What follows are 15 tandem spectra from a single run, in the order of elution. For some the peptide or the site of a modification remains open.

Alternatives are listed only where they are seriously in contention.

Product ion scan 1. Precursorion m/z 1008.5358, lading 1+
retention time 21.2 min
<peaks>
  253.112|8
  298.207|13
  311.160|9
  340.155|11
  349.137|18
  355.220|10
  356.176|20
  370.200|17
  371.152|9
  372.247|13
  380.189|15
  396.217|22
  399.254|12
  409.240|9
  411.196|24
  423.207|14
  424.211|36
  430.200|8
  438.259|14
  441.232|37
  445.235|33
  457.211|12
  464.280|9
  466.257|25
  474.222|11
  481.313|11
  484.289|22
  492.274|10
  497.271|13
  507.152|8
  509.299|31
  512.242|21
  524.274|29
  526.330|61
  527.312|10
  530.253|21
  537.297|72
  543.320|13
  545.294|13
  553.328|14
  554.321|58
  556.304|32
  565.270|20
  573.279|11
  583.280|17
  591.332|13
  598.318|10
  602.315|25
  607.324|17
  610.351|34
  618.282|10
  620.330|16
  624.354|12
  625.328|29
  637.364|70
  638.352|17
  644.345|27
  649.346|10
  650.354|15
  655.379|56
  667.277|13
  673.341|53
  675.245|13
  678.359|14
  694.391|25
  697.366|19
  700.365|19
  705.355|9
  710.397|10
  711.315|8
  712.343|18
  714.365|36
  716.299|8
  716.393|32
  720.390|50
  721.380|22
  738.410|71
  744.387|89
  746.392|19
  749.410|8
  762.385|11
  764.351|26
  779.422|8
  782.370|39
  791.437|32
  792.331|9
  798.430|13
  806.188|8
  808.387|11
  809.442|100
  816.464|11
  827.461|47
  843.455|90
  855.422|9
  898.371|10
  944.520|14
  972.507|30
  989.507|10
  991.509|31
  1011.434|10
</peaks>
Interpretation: LLAGQATTAY
Estimated confidence: 0.95
Not ruled out: none
PTMs: none; Calculated monoisotopic mass: 1007.5288 Da; Cleavages seen: 7 of 9
Fragment matches: y(2) +AY = 253.112, y(7) = 711.315, y(8) +A = 782.370, b(3) +LLA = 298.207, b(4) +G = 355.220, b(6) +QA = 554.321, b(7) +T = 655.379, b(9) +TA = 827.461, y(8)-H2O = 764.351, b(5)-NH3 = 466.257, b(6)-NH3 = 537.297, b(7)-H2O = 637.364, b(7)-NH3 = 638.352, b(8)-H2O = 738.410, b(9)-H2O = 809.442, a(6) = 526.330, precursor-NH3 = 991.509, internal-LAGQ = 370.200

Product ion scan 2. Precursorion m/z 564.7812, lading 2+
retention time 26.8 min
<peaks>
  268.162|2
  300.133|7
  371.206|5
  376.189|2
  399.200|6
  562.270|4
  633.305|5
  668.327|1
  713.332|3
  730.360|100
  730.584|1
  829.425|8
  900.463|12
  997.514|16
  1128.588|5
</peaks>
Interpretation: unassigned

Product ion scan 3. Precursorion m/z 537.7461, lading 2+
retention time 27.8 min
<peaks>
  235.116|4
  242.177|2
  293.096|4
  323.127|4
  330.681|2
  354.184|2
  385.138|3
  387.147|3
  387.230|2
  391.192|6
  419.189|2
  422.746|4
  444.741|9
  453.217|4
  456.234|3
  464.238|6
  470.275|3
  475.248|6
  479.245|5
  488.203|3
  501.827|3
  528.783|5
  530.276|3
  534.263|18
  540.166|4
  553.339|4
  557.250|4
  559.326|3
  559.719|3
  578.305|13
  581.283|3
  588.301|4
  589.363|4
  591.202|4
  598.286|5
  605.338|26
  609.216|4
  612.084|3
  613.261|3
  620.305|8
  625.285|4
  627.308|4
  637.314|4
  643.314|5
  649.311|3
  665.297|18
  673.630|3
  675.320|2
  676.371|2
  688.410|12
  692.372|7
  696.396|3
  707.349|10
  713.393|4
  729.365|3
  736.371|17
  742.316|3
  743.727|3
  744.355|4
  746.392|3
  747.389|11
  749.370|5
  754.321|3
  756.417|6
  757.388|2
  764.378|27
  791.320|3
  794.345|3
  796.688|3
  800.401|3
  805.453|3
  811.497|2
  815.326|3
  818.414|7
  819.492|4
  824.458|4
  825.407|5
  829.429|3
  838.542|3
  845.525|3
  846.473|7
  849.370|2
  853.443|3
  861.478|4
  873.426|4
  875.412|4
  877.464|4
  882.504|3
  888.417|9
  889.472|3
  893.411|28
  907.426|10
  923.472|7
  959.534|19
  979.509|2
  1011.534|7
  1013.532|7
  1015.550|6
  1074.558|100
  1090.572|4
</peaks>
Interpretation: GEPHLMVEY
Estimated confidence: 0.85
Not ruled out: none
PTMs: none; Calculated monoisotopic mass: 1073.4852 Da; Cleavages seen: 5 of 8
Fragment matches: y(7) = 888.417, b(5) = 534.263, b(6) +M = 665.297, b(7) +V = 764.378, b(8) +E = 893.411, b(8)-H2O = 875.412, a(6) = 637.314, a(7) = 736.371

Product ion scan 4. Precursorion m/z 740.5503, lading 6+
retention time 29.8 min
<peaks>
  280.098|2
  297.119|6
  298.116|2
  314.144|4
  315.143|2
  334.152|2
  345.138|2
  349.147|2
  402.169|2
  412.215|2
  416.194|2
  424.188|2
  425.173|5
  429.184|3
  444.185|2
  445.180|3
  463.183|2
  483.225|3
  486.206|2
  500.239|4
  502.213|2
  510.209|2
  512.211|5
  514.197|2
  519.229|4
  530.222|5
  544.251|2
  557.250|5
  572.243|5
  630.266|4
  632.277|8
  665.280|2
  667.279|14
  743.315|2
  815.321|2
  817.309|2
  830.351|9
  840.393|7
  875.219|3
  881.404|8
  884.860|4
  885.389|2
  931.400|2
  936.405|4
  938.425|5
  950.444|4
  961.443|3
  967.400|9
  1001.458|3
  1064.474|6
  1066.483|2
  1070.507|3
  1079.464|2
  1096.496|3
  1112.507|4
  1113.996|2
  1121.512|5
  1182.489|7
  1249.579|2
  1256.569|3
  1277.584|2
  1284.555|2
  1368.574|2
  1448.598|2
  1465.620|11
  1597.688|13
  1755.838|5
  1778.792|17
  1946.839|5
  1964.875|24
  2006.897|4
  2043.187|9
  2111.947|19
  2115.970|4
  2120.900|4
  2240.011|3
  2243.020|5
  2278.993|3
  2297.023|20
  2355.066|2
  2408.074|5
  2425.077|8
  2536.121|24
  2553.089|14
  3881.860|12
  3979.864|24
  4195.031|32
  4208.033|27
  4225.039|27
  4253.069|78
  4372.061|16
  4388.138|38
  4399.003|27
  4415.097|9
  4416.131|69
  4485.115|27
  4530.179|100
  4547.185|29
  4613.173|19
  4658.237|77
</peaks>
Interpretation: unassigned

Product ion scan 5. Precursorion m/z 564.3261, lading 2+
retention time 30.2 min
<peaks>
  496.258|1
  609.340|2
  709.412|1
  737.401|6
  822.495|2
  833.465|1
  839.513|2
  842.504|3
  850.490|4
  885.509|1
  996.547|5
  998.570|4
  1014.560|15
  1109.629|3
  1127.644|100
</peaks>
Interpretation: no confident match

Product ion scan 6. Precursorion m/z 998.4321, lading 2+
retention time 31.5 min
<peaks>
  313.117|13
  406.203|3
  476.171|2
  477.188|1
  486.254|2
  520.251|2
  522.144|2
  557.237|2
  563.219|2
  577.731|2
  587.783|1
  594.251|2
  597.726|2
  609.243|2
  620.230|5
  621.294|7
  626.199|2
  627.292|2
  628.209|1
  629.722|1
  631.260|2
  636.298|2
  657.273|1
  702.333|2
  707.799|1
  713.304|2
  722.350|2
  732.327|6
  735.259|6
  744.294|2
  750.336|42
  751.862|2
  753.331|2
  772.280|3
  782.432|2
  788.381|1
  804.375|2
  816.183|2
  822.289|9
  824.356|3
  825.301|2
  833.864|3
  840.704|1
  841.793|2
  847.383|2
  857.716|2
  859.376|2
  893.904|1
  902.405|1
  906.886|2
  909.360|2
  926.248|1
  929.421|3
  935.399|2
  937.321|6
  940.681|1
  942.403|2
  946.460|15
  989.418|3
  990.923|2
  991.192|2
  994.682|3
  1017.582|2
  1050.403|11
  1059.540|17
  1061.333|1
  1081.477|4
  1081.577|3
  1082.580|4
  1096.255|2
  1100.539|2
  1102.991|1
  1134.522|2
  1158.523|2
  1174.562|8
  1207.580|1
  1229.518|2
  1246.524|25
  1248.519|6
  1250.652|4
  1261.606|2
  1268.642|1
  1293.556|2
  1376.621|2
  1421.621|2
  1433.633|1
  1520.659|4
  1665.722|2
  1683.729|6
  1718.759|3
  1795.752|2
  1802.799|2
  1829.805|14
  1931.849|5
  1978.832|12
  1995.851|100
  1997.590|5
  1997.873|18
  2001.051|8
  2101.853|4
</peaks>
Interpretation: PEDMFVCDINEKDISGPS
Estimated confidence: 0.80
Not ruled out: none
Fragment matches: y(9) = 946.460, y(10) +I = 1059.540, y(11) +D = 1174.562, y(11)(2+) = 587.783, y(13) +VC = 1376.621, b(5) = 620.230, b(7) +VC = 822.289, b(8) +D = 937.321, b(9) +I = 1050.403, b(11) +NE = 1293.556, b(12) +K = 1421.621, y(6)-H2O = 557.237, y(9)-NH3 = 929.421, y(14)-H2O(2+) = 753.331, b(15)-H2O = 1718.759, a(8) = 909.360, precursor-H2O(2+) = 989.418, precursor = 1995.851

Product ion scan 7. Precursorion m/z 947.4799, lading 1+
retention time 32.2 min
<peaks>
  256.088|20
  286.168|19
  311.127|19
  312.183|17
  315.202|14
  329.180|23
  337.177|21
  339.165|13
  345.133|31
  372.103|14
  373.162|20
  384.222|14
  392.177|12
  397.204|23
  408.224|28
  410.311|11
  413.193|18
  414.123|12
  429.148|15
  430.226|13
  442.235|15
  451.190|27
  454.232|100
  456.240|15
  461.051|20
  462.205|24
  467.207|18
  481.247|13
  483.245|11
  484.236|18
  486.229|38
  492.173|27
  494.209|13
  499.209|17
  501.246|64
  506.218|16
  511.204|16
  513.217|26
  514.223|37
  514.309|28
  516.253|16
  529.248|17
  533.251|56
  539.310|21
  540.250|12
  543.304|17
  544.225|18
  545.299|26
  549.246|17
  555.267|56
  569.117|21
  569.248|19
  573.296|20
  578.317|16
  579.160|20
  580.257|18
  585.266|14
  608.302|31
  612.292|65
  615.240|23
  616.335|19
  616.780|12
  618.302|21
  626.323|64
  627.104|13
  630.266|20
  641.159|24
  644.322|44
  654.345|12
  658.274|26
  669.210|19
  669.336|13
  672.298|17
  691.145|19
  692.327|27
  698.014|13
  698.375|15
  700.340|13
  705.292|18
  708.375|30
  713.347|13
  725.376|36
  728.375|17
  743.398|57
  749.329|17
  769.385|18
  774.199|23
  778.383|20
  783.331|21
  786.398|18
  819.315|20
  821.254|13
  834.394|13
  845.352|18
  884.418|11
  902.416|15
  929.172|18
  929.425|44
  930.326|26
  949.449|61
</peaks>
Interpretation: LTAEASAVW
Estimated confidence: 0.95
Not ruled out: none
PTMs: none; Calculated monoisotopic mass: 946.4760 Da; Cleavages seen: 6 of 8
Fragment matches: y(5) = 533.251, y(8) +TAE = 834.394, b(3) +LTA = 286.168, b(6) +EAS = 573.296, b(7) +A = 644.322, b(8) +V = 743.398, b(4)-H2O = 397.204, b(6)-H2O = 555.267, b(7)-H2O = 626.323, b(8)-H2O = 725.376, a(7) = 616.335

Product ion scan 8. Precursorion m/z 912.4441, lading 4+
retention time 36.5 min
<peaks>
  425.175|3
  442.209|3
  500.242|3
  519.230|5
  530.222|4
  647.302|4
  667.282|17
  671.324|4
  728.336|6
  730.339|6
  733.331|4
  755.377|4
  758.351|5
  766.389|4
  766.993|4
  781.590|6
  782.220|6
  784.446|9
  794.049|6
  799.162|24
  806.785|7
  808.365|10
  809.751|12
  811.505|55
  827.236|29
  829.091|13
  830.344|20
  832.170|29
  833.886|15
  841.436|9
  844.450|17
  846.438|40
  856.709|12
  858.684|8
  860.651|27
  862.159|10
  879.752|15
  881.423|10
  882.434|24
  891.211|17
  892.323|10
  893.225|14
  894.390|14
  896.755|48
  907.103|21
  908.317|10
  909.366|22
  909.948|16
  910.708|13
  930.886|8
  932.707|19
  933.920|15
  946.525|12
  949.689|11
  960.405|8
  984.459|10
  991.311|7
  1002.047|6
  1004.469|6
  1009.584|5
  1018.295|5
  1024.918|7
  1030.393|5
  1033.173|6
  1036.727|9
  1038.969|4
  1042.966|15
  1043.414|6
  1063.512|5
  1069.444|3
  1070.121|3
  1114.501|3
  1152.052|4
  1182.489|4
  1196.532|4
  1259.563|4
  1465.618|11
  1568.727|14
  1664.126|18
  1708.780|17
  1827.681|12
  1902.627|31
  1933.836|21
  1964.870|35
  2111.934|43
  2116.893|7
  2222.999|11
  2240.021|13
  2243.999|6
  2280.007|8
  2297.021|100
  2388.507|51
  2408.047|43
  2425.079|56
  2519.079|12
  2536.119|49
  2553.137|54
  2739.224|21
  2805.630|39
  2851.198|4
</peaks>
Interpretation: no peptide assigned

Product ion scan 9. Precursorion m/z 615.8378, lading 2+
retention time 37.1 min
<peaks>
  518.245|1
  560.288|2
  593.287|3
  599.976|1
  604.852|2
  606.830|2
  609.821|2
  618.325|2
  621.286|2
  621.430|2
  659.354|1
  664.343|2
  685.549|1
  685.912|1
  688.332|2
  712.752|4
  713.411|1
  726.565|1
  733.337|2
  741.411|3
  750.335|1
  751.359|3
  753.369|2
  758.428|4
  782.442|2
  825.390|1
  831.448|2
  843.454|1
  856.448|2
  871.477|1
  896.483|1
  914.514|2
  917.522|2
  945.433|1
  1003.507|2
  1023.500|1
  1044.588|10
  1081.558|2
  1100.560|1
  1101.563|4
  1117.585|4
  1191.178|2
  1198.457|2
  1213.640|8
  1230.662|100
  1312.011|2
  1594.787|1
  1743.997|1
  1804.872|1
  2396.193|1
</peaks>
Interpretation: unknown

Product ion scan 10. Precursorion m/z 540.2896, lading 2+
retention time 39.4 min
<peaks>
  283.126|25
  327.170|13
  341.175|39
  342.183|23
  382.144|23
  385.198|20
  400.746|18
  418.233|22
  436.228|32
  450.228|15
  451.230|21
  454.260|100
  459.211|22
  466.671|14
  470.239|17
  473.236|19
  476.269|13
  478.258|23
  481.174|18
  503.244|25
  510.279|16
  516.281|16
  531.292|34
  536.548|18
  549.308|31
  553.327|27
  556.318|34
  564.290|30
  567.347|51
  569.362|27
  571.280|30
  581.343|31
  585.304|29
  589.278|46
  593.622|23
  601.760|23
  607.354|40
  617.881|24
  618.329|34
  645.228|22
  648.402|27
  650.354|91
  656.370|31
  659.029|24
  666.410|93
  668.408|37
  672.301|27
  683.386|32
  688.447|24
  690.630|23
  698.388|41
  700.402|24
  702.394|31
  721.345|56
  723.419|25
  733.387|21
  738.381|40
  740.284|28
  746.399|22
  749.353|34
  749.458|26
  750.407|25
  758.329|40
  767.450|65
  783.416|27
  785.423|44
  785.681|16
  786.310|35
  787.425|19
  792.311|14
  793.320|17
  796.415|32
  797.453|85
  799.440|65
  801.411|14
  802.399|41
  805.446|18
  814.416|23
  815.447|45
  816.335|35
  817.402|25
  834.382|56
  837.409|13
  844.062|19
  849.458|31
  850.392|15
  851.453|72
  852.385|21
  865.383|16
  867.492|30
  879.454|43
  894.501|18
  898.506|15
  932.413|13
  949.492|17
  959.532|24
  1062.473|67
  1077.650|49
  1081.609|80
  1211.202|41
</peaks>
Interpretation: PDKLIVMTY
Estimated confidence: 0.90
Not ruled out: none
PTMs: none; Calculated monoisotopic mass: 1078.5733 Da; Cleavages seen: 7 of 8
Fragment matches: y(2) +TY = 283.126, y(7) = 867.492, b(3) +PDK = 341.175, b(4) +L = 454.260, b(5) +I = 567.347, b(6) +V = 666.410, b(7) +M = 797.453, b(8) +T = 898.506, b(6)-H2O = 648.402, precursor-H2O(2+) = 531.292

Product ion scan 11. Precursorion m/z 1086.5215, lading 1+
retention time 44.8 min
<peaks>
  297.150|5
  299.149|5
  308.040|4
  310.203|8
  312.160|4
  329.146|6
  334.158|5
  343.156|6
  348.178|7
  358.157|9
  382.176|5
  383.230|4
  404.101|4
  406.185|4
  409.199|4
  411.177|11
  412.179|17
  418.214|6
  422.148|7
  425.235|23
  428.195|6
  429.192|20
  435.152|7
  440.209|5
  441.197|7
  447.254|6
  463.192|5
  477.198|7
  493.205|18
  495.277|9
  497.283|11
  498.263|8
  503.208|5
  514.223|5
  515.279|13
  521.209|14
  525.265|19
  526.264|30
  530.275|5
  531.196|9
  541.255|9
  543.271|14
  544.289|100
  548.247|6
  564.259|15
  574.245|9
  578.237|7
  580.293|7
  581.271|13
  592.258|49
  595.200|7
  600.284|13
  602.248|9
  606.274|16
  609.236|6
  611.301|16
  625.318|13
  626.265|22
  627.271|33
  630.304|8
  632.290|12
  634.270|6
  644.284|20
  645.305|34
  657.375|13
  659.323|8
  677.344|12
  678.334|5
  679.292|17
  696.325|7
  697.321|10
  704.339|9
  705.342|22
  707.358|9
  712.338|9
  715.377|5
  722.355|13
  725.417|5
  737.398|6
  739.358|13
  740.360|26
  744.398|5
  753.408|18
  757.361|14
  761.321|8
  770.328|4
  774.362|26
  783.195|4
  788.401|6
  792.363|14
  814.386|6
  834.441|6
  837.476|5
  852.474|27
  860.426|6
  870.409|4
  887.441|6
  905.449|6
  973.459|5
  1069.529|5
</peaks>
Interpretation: EEVAYISLY
Estimated confidence: 0.95
Not ruled out: none
PTMs: none; Calculated monoisotopic mass: 1085.5281 Da; Cleavages seen: 6 of 8
Fragment matches: y(4) = 495.277, b(3) +EEV = 358.157, b(4) +A = 429.192, b(5) +Y = 592.258, b(6) +I = 705.342, b(7) +S = 792.363, b(8) +L = 905.449, b(4)-H2O = 411.177, b(5)-H2O = 574.245, b(7)-H2O = 774.362, b(8)-H2O = 887.441, a(5) = 564.259, a(6) = 677.344

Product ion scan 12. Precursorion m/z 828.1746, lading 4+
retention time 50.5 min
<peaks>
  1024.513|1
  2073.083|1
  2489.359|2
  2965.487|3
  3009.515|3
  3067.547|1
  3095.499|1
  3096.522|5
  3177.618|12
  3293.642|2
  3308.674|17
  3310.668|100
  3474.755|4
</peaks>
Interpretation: no reliable match

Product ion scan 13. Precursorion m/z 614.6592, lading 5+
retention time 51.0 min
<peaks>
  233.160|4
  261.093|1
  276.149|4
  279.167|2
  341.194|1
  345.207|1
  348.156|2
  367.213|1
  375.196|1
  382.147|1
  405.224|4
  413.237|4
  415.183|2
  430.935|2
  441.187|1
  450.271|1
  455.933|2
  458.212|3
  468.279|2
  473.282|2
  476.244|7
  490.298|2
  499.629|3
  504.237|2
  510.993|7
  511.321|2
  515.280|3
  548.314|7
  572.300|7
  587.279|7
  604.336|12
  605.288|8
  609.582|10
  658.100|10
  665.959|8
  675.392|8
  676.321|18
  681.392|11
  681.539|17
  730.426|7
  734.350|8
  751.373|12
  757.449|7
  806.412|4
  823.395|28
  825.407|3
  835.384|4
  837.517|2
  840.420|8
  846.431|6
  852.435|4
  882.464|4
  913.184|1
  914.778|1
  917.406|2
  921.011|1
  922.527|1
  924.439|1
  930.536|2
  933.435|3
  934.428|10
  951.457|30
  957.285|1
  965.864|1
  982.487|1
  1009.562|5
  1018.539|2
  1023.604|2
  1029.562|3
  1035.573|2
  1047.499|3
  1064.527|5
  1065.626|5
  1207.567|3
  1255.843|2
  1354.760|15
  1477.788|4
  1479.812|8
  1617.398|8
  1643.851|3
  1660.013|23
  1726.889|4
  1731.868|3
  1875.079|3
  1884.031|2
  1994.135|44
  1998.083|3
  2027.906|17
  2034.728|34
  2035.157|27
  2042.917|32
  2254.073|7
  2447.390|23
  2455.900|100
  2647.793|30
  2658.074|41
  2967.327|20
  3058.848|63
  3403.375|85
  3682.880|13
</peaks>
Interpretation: unidentified
A peptide near this m/z would explain some peaks: AEFKEAFQLF (2+), giving y(2) = 279.167, b(3) = 348.156, b(4) = 476.244, b(5) = 605.288, b(6) = 676.321, b(7) = 823.395, y(7) = 882.464, b(8) = 951.457, b(9) = 1064.527

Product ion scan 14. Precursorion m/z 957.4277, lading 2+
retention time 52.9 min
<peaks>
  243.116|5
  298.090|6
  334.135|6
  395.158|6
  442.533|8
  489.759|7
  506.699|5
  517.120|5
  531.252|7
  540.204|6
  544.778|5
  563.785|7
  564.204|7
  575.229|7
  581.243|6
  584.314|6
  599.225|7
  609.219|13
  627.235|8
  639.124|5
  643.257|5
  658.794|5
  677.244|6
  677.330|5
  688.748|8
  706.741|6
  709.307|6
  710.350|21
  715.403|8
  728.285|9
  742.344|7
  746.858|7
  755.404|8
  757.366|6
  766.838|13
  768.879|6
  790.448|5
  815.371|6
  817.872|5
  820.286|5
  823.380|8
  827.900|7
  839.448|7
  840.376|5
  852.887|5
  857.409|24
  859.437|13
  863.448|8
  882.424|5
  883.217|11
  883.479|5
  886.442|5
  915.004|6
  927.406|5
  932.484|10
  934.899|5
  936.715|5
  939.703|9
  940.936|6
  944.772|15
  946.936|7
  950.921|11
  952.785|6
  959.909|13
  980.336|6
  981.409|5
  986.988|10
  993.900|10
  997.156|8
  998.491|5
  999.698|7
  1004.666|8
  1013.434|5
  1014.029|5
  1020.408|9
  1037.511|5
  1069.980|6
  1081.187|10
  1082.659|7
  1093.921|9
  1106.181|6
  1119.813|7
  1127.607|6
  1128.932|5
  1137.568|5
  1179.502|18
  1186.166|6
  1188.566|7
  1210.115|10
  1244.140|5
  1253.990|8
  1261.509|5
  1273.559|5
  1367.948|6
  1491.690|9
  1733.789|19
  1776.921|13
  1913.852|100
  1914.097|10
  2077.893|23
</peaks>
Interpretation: SDGYGFTTDLFGRDLSY
Estimated confidence: 0.90
Not ruled out: none
PTMs: none; Calculated monoisotopic mass: 1912.8479 Da; Cleavages seen: 10 of 16
Fragment matches: y(6) = 710.350, y(7) +F = 857.409, y(13) = 1491.690, y(14)(2+) +Y = 827.900, b(6) = 627.235, b(7) +T = 728.285, b(12) = 1261.509, b(13)(2+) +R = 709.307, b(14)(2+) +D = 766.838, b(15)(2+) +L = 823.380, y(7)-NH3 = 840.376, b(6)-H2O = 609.219, precursor = 1913.852

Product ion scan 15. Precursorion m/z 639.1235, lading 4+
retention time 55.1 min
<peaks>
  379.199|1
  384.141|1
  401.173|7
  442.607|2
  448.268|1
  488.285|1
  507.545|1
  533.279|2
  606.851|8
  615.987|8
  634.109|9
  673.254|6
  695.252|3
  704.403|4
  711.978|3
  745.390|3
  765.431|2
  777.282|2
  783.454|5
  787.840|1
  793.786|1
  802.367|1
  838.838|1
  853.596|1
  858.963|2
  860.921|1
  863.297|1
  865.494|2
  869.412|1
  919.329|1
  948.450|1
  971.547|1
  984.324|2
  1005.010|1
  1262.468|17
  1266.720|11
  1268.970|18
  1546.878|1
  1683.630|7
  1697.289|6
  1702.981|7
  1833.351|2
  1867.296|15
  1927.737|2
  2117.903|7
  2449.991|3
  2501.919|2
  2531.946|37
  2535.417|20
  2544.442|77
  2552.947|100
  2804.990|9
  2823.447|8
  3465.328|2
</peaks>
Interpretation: unknown

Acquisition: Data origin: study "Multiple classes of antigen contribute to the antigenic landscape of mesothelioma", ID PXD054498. Sample origin: Homo sapiens. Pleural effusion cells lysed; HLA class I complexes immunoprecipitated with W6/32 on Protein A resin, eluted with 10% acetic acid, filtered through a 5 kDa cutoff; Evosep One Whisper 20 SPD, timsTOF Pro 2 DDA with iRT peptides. Sample conditions: material: pleural effusion cells; clinical group: epithelioid malignant pleural mesothelioma; extract: HLA class I peptides (W6/32 immunoprecipitation). Protease: none. Instrument | Bruker Daltonics timsTOF series.